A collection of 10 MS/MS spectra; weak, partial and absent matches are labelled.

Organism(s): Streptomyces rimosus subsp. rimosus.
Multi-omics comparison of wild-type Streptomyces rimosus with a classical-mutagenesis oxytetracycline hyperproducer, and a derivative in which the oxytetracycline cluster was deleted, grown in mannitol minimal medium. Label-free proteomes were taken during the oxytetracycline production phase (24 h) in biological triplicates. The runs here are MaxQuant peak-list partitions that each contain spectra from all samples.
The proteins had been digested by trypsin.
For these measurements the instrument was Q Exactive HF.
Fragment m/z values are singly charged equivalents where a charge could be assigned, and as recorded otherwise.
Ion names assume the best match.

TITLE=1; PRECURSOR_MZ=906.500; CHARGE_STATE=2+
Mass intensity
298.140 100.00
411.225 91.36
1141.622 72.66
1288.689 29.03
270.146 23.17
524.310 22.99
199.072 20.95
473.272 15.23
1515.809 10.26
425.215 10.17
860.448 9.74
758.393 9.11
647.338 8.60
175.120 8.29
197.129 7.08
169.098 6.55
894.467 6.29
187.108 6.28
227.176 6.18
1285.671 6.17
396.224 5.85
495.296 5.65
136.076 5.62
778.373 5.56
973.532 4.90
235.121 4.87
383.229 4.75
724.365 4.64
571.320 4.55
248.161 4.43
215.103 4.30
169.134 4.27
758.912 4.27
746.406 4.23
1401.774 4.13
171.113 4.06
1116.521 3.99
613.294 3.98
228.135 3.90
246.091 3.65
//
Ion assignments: b3 = 298.140, b4 = 411.225, y11 = 1141.622, y12 = 1288.689, a3 = 270.146, b5 = 524.310, b2 = 199.072, y8 = 860.448, y6 = 647.338, PA internal = 169.098, LL internal = 227.176, PAIN internal = 396.224, PAINV internal = 495.296, y9 = 973.532, a4 = 383.229, y11^2+ = 571.320, y2 = 248.161, y7 = 746.406, y13 = 1401.774, AV internal = 171.113, IN internal = 228.135
Sequences that fit:
1. [Delta:H(2)C(2)]-DGVLLFPAINVNDAVTK [very likely, 90%]
Calculated monoisotopic mass: 1810.9829 Da
Bond coverage: 10 of 16
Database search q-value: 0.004

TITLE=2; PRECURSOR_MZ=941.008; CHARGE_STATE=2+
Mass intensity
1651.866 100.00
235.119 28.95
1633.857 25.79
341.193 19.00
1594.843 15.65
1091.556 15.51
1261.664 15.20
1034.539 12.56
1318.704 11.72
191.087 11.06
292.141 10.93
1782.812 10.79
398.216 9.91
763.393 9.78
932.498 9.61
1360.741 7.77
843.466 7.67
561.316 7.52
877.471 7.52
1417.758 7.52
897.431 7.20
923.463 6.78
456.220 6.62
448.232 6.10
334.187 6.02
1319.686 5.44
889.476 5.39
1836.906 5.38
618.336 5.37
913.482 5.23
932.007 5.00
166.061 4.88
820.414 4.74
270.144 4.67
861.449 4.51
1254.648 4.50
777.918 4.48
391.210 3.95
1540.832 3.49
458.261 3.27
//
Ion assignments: y15 = 1651.866, PH internal = 235.119, y15-18 = 1633.857, y3 = 341.193, y10 = 1091.556, y9 = 1034.539, y12 = 1318.704, y6 = 763.393, precursor-17^2+ = 932.498, PHVNI internal = 561.316, y13 = 1417.758, y4 = 456.220, PHVN internal = 448.232, PHV internal = 334.187, PHVNIG internal = 618.336, precursor-18^2+ = 932.007, y7 = 820.414, y14^2+ = 777.918, b14 = 1540.832
Sequences that fit:
1. TKPHVNIGTIGH[Carbamidomethyl]IDHGK [toss-up, 60%]
2. TKPH[Carbamidomethyl]VNIGTIGHIDHGK [long shot, 10%]
Same sequence; the site is what is uncertain.

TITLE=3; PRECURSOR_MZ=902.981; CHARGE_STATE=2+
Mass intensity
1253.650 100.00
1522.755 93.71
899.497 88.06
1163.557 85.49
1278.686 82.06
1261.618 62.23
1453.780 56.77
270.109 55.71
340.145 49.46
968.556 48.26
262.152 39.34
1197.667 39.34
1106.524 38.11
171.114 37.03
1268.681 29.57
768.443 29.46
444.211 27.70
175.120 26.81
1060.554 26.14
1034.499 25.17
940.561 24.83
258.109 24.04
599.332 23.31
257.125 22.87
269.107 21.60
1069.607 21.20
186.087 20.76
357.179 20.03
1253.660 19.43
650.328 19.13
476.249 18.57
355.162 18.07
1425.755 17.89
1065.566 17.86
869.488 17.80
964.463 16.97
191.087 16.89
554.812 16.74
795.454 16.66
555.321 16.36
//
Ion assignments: b15 = 1453.780, b9 = 968.556, b12 = 1197.667, b13 = 1268.681, b7 = 768.443, a9 = 940.561, b12^2+ = 599.332, AGQ internal = 257.125, b10 = 1069.607, b8 = 869.488, b11-18^2+ = 554.812, b5 = 555.321
Sequences that fit:
1. TRTPVNVTVTGAAGQIGY [very likely, 90%]
Molecular formula: C78H129N23O26
Calculated monoisotopic mass: 1803.9479 Da
Bond coverage: 8 of 17
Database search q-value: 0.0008
Cleavage: one end was not made by the enzyme

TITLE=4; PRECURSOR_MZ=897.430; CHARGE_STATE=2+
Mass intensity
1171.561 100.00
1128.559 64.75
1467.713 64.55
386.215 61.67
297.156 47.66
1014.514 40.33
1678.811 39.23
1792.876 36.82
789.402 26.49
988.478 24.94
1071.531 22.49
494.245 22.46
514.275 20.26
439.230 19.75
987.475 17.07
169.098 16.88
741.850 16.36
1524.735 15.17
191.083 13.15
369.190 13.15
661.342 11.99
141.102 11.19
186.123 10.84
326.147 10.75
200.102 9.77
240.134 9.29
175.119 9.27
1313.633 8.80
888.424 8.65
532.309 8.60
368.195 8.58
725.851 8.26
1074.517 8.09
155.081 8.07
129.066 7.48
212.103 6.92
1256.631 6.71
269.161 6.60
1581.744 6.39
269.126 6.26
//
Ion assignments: y14 = 1128.559, y18 = 1467.713, y4 = 386.215, y12 = 1014.514, y21 = 1678.811, y9 = 789.402, y13 = 1071.531, y6 = 514.275, AP internal = 169.098, y19 = 1524.735, y4-17 = 369.190, y7 = 661.342, AP-28 internal = 141.102, b5 = 326.147, AGA internal = 200.102, y1 = 175.119, y16 = 1313.633, precursor-17^2+ = 888.424, y18-17^2+ = 725.851, GP internal = 155.081, GA internal = 129.066, b3 = 212.103, y15 = 1256.631, y20 = 1581.744, b4 = 269.126
Sequences that fit:
1. GGPGGPGGQGGPGAGAFGAPGGR as its M+1 isotope [near certain, 99%]
Molecular formula: C75H113N27O25
Calculated monoisotopic mass: 1791.8401 Da
Bond coverage: 14 of 22
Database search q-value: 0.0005

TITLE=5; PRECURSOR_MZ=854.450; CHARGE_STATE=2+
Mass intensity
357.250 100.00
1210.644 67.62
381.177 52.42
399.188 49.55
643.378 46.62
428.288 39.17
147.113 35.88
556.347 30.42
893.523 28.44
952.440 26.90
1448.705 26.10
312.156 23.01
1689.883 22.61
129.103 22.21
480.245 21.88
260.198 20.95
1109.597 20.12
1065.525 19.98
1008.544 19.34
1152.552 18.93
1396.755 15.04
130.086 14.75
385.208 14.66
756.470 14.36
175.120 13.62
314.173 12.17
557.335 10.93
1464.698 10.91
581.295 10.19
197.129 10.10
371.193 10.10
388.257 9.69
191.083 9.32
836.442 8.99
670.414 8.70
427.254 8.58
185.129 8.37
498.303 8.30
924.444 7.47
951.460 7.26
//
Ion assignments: y12 = 1210.644, b4-18 = 381.177, b4 = 399.188, y7 = 643.378, y1 = 147.113, y6 = 556.347, y9 = 893.523, b9 = 952.440, b15 = 1448.705, b3 = 312.156, y1-18 = 129.103, b5-18 = 480.245, y2 = 260.198, y11 = 1109.597, b10 = 1065.525, y10 = 1008.544, b11 = 1152.552, y14 = 1396.755, y1-17 = 130.086, y8 = 756.470, b6-18 = 581.295, b2 = 197.129, a4 = 371.193, y4 = 388.257, AI internal = 185.129, a9 = 924.444
Sequences that fit:
1. [Delta:H(2)C(2)]-LGDSVTTDHISPAGAIK [very likely, 90%]
Calculated monoisotopic mass: 1706.8839 Da
Bond coverage: 13 of 16
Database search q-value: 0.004

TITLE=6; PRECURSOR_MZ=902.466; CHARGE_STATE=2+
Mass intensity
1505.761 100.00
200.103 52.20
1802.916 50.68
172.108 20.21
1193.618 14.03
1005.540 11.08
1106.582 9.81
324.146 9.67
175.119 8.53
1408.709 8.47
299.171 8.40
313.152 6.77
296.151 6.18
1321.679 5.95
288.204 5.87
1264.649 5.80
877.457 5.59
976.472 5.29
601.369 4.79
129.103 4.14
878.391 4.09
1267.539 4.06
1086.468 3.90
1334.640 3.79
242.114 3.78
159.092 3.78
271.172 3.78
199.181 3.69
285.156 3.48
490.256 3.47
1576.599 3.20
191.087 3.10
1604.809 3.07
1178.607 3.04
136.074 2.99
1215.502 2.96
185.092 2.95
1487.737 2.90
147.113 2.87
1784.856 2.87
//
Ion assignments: y15 = 1505.761, b2 = 200.103, a2 = 172.108, y11 = 1193.618, y9 = 1005.540, y10 = 1106.582, y1 = 175.119, y14 = 1408.709, b3 = 299.171, PSGA internal = 313.152, y13 = 1321.679, y2 = 288.204, y12 = 1264.649, y5 = 601.369, PSG internal = 242.114, PS internal = 185.092
Sequences that fit:
1. [Carbamidomethyl]-AAVPSGASTGAFEAIELR [likely, 70%]

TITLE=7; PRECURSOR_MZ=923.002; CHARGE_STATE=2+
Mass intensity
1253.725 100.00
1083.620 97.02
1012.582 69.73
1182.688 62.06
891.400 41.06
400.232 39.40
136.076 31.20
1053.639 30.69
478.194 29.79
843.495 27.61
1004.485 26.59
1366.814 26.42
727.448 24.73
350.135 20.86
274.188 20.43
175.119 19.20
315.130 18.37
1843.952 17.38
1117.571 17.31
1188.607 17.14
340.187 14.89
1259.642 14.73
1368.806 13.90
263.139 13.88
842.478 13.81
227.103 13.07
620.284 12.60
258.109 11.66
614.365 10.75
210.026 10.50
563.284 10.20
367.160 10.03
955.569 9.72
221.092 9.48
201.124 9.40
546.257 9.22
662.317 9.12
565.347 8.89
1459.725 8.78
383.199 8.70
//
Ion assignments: y13 = 1253.725, y11 = 1083.620, y10 = 1012.582, y12 = 1182.688, y4 = 400.232, imm. Y = 136.076, b4 = 478.194, y14 = 1366.814, y7 = 727.448, b3 = 350.135, y1 = 175.119, GEQ internal = 315.130, y8 = 842.478, EQ internal = 258.109, y6 = 614.365, y9 = 955.569, b2 = 221.092, b6 = 662.317
Sequences that fit:
1. YGEQIAVAGIDLTLPAGR as its M+1 isotope [near certain, 99%]
Molecular formula: C82H134N22O26
Calculated monoisotopic mass: 1842.9840 Da
Bond coverage: 13 of 17
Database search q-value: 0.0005

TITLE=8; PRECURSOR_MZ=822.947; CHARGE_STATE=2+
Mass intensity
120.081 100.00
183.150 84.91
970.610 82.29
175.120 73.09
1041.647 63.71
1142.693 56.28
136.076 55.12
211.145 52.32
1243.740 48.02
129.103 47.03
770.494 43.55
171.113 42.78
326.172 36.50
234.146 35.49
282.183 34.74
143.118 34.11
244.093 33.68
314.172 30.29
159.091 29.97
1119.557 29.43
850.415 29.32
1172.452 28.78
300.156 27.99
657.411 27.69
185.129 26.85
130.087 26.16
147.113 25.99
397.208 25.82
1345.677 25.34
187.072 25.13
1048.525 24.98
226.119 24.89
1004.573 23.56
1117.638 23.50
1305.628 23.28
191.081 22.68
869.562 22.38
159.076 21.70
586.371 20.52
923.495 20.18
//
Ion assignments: y9 = 970.610, y1 = 175.120, y10 = 1041.647, y11 = 1142.693, y12 = 1243.740, y7 = 770.494, b3 = 244.093, y6 = 657.411, y8 = 869.562, y5 = 586.371
Sequences that fit:
1. AGDGTTTATVLAQALVR [near certain, 99%]
Molecular formula: C69H121N21O25
Calculated monoisotopic mass: 1643.8842 Da
Bond coverage: 10 of 16
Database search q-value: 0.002
Cleavage: one end was not made by the enzyme

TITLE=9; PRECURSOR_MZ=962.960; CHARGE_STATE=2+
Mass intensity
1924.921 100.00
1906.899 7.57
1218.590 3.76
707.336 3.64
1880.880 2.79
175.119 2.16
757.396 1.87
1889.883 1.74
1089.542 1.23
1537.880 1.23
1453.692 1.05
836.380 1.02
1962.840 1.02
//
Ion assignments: precursor = 1924.921, y12 = 1218.590, b8 = 707.336, y1 = 175.119, y7 = 757.396, y11 = 1089.542, b9 = 836.380
Sequences that fit:
1. GLATGLGDEGGFAPNLGSNR plus a sodium ion in place of a proton (+21.982 Da), site not determined [toss-up, 40%]

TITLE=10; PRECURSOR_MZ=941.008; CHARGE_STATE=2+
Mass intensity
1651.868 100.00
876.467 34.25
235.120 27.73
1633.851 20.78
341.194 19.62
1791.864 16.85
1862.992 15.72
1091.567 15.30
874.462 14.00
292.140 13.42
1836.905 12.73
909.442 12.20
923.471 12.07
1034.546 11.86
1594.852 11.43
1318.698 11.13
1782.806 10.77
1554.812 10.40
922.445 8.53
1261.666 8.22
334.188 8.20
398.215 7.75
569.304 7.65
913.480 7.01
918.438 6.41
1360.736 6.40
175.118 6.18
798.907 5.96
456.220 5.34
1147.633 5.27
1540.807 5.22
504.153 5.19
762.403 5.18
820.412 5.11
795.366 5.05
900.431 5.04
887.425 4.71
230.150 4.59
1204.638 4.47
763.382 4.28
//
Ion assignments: y15 = 1651.868, y8 = 876.467, y15-18 = 1633.851, y3 = 341.194, PH[Carbamidomethyl] internal = 292.140, y10 = 1034.546, y14 = 1554.812, y12 = 1261.666, y5 = 569.304, y13 = 1360.736, y4 = 456.220, y11 = 1147.633, b14-17^2+ = 762.403, b2 = 230.150, y7 = 763.382
Sequences that fit:
1. TKPH[Carbamidomethyl]VNIGTIGHIDHGK [likely, 70%]
2. TKPHVNIGTIGH[Carbamidomethyl]IDHGK [long shot, 5%]
Same sequence; the site is what is uncertain.